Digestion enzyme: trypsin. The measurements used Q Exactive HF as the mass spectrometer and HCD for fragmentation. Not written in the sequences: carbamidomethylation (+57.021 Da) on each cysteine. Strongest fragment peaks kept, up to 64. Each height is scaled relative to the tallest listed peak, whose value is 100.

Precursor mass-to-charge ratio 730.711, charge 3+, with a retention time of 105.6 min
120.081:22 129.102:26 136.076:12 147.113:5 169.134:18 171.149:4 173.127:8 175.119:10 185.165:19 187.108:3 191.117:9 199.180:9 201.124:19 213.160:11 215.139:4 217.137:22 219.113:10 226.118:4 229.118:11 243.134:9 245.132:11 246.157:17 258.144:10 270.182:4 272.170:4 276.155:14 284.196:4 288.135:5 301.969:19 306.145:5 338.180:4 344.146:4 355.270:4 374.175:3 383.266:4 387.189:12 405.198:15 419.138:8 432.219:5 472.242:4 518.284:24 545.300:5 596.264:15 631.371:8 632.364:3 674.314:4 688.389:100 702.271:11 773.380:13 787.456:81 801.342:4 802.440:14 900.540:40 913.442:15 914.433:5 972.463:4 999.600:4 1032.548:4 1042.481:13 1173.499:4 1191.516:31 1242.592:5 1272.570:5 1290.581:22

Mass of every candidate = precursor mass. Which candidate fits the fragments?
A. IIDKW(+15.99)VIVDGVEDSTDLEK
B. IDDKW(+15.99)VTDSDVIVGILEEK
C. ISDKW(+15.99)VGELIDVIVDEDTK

IDDKW(+15.99)VTDSDVIVGILEEK, candidate B. Totals of matched b and y ions: 2 for A, 18 for B and 2 for C.

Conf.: 90%
Peak identities: 147.11 -> y1 | 276.16 -> y2 | 405.20 -> y3 | 518.28 -> y4 | 631.37 -> y5 | 688.39 -> y6 | 787.46 -> y7 | 900.54 -> y8 | 999.60 -> y9 | 229.12 -> b2 | 344.15 -> b3 | 472.24 -> b4 | 674.31 -> b5 | 773.38 -> b6 | 387.19 -> b6++ | 1191.52 -> b10 | 596.26 -> b10++ | 1290.58 -> b11 | 129.10 -> y1-H2O | 258.14 -> y2-H2O | 1173.50 -> b10-H2O | 1272.57 -> b11-H2O | 201.12 -> a2 | 185.17 -> internal VI-CO | 213.16 -> internal VI | 215.14 -> internal LE-CO | 243.13 -> internal LE | 270.18 -> internal IVG | 284.20 -> internal GIL | 383.27 -> internal IVGI | 419.14 -> internal TDSD